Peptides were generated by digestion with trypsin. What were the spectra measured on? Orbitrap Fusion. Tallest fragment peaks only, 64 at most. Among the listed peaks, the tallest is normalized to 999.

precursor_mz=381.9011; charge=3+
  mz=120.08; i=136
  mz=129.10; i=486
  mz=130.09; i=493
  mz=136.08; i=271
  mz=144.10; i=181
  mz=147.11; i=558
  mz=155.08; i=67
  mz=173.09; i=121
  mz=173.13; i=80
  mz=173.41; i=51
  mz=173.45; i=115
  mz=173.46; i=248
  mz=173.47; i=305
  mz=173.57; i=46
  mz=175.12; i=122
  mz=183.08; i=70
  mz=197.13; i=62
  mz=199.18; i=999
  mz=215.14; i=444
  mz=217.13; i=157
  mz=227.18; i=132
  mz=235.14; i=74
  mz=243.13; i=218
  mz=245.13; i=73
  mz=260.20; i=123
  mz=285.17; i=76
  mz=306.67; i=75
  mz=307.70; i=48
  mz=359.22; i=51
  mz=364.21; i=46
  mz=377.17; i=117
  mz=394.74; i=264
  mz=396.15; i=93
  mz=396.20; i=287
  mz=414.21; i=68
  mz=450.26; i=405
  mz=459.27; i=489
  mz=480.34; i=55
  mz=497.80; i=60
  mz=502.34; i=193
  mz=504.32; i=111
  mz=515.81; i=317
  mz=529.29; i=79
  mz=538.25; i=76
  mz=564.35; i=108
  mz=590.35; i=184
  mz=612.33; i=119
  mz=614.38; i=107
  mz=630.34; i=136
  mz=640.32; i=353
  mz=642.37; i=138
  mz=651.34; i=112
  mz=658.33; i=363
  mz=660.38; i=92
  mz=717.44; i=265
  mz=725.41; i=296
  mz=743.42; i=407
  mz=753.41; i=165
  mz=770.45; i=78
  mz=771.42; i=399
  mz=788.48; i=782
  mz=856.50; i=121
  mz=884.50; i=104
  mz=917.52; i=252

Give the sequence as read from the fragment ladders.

The neutral mass calculated from the precursor m/z 381.9011 and charge 3+ is 1142.681 Da.

y fragments, read from the C-terminus, starting with one water and one proton (19.018):
y1 147.11: +128.09 = K
y2 260.20: +113.09 = L/I
y4 504.32: +244.12 = a gap consistent with F + P, or L/I + M
y6 717.44: +213.12 = a gap consistent with G + R, or N + V
y7 788.48: +71.04 = A
y8 917.52: +129.04 = E
Last y ion to MH+: 226.17 = possibly L/I + L/I

b ladder from the N-terminus, baseline proton = 1.007:
b2 227.18: +226.17 = possibly L/I + L/I
b? 884.50: +657.32 = residues not identified by this step
Beyond the last b ion, up to the whole peptide (MH+, less water): 241.18 = a gap consistent with K + L/I

From these steps alone: <gap 226.17>EA<gap 213.12><gap 244.12>LK. L is written for L/I.

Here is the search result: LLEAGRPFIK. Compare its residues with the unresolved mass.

226.17 Da is LL, whose residues add up to 226.168.
213.12 Da is GR, whose residues add up to 213.123.
244.12 Da is PF, whose residues add up to 244.121.
Total: 1142.681 Da calculated, 1142.681 Da from the precursor.

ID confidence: secure, 99%
Marked peaks: 147.11 y1+; 260.20 y2+; 504.32 y4+; 717.44 y6+; 359.22 y6++; 788.48 y7+; 394.74 y7++; 917.52 y8+; 459.27 y8++; 515.81 y9++; 227.18 b2+; 884.50 b8+; 129.10 y1-H2O+; 130.09 y1-NH3+; 450.26 y8-H2O++; 199.18 a2+; 856.50 a8+; 215.14 internal LE-CO; 217.13 internal PF-CO; 243.13 internal LE; 245.13 internal PF; 285.17 internal AGR; 414.21 internal EAGR; 120.08 imm(F)